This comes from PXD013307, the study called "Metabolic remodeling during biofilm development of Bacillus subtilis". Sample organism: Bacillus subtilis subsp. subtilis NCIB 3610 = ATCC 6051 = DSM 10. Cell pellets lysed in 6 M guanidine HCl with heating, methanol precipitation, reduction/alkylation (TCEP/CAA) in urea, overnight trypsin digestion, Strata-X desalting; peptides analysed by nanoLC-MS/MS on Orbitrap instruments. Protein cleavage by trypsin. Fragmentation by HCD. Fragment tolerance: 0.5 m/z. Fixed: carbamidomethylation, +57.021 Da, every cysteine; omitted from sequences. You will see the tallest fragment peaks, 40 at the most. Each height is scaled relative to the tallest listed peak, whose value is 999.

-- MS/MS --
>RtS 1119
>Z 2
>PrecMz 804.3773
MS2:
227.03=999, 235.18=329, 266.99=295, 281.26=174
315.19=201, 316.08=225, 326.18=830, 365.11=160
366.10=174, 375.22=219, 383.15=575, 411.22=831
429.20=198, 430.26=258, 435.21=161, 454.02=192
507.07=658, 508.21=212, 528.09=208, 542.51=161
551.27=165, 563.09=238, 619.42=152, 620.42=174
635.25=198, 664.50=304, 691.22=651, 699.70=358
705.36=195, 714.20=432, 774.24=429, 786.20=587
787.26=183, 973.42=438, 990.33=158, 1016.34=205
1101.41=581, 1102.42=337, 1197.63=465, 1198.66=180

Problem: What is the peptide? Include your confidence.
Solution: GSEHPHEAQKPEVY
Confidence: 99%

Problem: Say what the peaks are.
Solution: y2 = 281.26; y4 = 507.07; y5 = 635.25; y10 = 1197.63; b4 = 411.22; b7 = 774.24; b9 = 973.42; b10 = 1101.41; b12++ = 664.50; a4 = 383.15; b10++ or y9++ = 551.27; b10 isotope = 1102.42